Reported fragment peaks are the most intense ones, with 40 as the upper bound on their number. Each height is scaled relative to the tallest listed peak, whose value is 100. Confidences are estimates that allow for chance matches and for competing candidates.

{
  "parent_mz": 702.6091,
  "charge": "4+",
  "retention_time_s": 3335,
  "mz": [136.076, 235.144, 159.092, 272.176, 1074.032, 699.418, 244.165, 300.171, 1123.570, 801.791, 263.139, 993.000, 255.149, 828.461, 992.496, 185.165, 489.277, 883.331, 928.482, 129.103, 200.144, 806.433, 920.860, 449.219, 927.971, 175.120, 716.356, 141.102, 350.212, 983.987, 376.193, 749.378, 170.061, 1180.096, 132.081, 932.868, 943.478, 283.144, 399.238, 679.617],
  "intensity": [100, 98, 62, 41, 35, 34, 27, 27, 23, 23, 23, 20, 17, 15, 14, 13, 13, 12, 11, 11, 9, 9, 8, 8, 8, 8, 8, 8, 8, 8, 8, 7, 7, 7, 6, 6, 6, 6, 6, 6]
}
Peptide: YVWLVYEQDRPLKC[+71.0371]DEPILSNR
Assignment confidence: moderate
Observed mass: 2806.407 Da
Assigned peaks: 136.076 [imm(Y)], 159.092 [imm(W)], 175.120 [y1], 235.144 [a2], 263.139 [b2], 272.176 [int WL-28], 300.171 [int WL], 350.212 [y6^2], 376.193 [y3], 399.238 [int VWL], 449.219 [b3], 489.277 [y4], 699.418 [y6], 716.356 [y17^3], 749.378 [y18^3], 806.433 [y13^2], 828.461 [y7], 927.971 [y15^2], 943.478 [y8], 983.987 [y16-17^2], 992.496 [y16^2], 993.000 [y16^2 M+1], 1074.032 [y17^2], 1123.570 [y18^2], 1180.096 [y19^2]

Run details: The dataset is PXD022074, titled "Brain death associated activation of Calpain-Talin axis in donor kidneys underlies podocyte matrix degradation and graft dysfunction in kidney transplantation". The sample under study is from Homo sapiens. The sample: run type: fraction series; material: kidney cortex biopsy, pooled; fraction: gel slice 20. Peptides were produced with trypsin as the protease. What were the spectra measured on? Q Exactive HF.